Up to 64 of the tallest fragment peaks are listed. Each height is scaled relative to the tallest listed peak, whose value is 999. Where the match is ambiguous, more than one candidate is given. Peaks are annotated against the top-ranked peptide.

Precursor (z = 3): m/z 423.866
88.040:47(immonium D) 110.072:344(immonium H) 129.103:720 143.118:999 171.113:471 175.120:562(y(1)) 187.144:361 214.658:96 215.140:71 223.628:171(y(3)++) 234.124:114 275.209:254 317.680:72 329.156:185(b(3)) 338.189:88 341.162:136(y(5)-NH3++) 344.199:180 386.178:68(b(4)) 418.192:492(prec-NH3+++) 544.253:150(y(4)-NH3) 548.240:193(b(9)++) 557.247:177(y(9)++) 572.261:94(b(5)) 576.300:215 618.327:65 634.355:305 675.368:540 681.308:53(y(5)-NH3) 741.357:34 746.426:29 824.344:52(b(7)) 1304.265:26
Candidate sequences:
#1 RGDGWHDRDR 99%
Mods: none
Formula: C51H76N22O17
Theoretical neutral mass: 1268.5759 Da
Share of listed intensity explained: 37%
Bonds covered: 6 of 9
Protein's organism: Mus musculus

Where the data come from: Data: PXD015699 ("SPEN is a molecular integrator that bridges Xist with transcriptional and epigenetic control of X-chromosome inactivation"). The sample analysed here came from Mus musculus. Proteins were subjected to digestion with trypsin. The peptide ions were fragmented by HCD; the mass spectrometer was Q Exactive HF-X.